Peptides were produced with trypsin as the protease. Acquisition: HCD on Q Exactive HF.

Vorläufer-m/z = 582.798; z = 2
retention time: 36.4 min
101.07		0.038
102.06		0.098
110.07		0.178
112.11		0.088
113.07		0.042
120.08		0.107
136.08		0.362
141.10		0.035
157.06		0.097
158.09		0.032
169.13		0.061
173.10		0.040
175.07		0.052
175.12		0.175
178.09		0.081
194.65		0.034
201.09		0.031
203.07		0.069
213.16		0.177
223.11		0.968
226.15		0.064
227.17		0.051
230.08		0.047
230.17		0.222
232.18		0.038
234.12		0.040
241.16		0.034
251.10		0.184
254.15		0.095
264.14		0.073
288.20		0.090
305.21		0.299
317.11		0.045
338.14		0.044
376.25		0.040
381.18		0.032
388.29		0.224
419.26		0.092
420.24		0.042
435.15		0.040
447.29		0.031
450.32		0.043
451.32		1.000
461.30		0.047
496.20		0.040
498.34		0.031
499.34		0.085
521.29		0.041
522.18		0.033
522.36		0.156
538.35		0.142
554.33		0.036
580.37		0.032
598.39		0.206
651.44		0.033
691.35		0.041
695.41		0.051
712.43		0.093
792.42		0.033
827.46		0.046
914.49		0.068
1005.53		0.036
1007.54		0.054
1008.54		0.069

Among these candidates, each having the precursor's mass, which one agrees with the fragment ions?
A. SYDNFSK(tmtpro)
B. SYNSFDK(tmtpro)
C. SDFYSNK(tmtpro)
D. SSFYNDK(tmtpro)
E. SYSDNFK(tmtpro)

Answer: E
How many b and y ions match? 4 for A, 3 for B, 2 for C, 2 for D and 7 for E.

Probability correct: 98%
Explained peaks:
- 120.08: Imm-F
- 136.08: Imm-Y
- 175.07: internal SD-28
- 203.07: internal SD
- 223.11: a2
- 230.08: internal DN
- 251.10: b2
- 305.21: tag ion
- 317.11: internal SDN
- 338.14: b3
- 435.15: b4-18
- 451.32: y1
- 598.39: y2
- 695.41: y3-17
- 712.43: y3
- 827.46: y4
- 914.49: y5